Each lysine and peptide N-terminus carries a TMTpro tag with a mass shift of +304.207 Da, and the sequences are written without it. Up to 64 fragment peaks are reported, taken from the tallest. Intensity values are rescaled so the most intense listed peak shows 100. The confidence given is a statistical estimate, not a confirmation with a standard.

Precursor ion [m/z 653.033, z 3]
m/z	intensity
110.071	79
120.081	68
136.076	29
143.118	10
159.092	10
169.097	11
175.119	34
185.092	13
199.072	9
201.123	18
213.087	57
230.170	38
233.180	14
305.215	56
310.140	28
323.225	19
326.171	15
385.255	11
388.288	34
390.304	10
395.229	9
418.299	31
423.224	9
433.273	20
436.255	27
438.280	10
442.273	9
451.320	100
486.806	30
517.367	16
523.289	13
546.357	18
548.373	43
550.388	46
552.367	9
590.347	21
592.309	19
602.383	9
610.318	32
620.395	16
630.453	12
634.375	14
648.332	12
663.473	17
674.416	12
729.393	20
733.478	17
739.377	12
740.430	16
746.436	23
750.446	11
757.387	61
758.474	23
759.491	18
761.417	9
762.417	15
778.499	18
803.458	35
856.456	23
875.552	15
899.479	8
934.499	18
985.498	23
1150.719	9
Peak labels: 451.320 -> y1 | 120.081 -> Imm-F | 757.387 -> b4 | 305.215 -> cleaved tag | 550.388 -> y2 | 610.318 -> b3 | 486.806 -> y6++ | 310.140 -> PPD internal | 436.255 -> b1 | 856.456 -> b5 | 985.498 -> b6 | 729.393 -> a4 | 592.309 -> b3-H2O | 778.499 -> y4 | 663.473 -> y3 | 326.171 -> VEP internal | 875.552 -> y5 | 523.289 -> b2 | 739.377 -> b4-H2O | 438.280 -> y5++ | 423.224 -> VEPP internal
Plausible peptides: {"MSSFVEPPDIVK": "99%"}
Mods: only the fixed ones | Calculated monoisotopic mass: 1956.0887 Da | Intensity explained: 43% | Source protein: Lysine-specific demethylase PHF2 (PHF2, O75151) | Position in protein: 202-213 | Organism: Homo sapiens | Observed mass: 1956.077 Da | Order not shown by the fragments: none

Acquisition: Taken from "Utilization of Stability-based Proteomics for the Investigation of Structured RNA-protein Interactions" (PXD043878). Species: Homo sapiens. Experimental condition: strain: LNCaP; material: nuclear lysate. Proteins were proteolysed with trypsin. Instrument = Orbitrap Exploris 480; fragmentation = HCD.